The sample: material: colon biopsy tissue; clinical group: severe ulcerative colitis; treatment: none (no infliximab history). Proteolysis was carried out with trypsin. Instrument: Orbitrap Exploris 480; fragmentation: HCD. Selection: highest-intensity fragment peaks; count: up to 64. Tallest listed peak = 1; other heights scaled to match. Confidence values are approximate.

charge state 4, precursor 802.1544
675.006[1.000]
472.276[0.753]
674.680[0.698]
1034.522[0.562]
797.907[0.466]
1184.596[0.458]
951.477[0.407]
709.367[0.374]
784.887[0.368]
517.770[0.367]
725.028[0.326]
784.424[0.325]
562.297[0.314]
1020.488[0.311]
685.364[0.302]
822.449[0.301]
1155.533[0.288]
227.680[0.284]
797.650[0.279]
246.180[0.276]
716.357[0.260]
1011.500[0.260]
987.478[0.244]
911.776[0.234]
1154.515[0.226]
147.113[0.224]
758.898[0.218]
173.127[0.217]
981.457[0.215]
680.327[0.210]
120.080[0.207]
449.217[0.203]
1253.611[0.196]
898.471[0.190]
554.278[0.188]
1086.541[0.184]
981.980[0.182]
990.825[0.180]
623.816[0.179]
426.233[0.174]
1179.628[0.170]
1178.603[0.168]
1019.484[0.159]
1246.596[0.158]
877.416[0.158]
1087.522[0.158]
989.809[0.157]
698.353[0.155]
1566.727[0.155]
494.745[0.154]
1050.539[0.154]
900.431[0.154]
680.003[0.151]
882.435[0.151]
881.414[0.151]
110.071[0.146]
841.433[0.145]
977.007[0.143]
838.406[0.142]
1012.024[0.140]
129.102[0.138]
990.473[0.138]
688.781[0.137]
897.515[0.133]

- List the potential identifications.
  SLFSHIVLGDDPEVQHGKPDPDIFLAC[Carbamidomethyl]AK - confident, 99%

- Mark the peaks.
  147.113 = y1, 449.217 = y4, 562.297 = y5, 709.367 = y6, 822.449 = y7, 1034.522 = y9, 517.770 = y9 2+, 1246.596 = y11, 623.816 = y11 2+, 716.357 = y13 2+, 784.887 = y14 2+, 898.471 = y16 2+, 1011.500 = y18 2+, 674.680 = y18 3+, 685.364 = b6, 784.424 = b7, 897.515 = b8, 1184.596 = b11, 1086.541 = b20 2+, 1020.488 = b28 3+, 129.102 = y1-H2O, 554.278 = b5-H2O, 173.127 = a2, 797.650 = precursor-H2O 4+, 797.907 = precursor-NH3 4+, 110.071 = H immonium, 120.080 = F immonium

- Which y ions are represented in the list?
  y1, y4, y5, y6, y7, y9, y11, y13, y14, y16 and y18.

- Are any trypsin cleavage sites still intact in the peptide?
  No.

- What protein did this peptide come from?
  Pseudouridine-5'-phosphatase (PUDP, Q08623), residues 132 to 160.

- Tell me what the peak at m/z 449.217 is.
  The signal at m/z 449.217 corresponds to y4, namely the last 4 residues (ACAK), charge 1+.